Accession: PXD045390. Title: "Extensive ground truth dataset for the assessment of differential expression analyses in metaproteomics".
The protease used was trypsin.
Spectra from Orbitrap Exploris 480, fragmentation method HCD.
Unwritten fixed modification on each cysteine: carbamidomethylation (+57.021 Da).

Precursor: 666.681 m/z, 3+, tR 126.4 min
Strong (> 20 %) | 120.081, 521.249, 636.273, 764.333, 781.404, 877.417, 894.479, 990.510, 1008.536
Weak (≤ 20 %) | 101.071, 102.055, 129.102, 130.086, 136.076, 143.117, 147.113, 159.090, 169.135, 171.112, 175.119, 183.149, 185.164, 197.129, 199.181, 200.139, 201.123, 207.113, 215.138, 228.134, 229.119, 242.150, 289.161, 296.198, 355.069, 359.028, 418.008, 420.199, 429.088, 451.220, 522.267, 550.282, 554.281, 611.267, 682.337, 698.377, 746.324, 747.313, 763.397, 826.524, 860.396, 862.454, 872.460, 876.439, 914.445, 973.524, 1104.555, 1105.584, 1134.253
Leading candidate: QPIEVDVLNILQDTMNR (very strong, 99%)
Theoretical neutral mass: 1997.0252 Da
Explained intensity: 70%
Precursor neutral mass: 1997.021 Da
Order not fixed by the main ion series: Q1-D6
Peak assignments: 101.071 -> a1; 102.055 -> imm E; 175.119 -> y1; 200.139 -> internal LN-CO; 201.123 -> internal EV-CO; 228.134 -> internal LN; 229.119 -> internal EV; 242.150 -> internal LQ; 289.161 -> y2; 420.199 -> y3; 451.220 -> b4-NH3; 521.249 -> y4; 550.282 -> b5-NH3; 554.281 -> internal PIEVD; 636.273 -> y5; 682.337 -> b6; 746.324 -> y6-H2O; 747.313 -> y6-NH3; 763.397 -> b7-H2O; 764.333 -> y6; 781.404 -> b7; 860.396 -> y7-NH3; 877.417 -> y7; 894.479 -> b8; 990.510 -> y8; 1008.536 -> b9; 1104.555 -> y9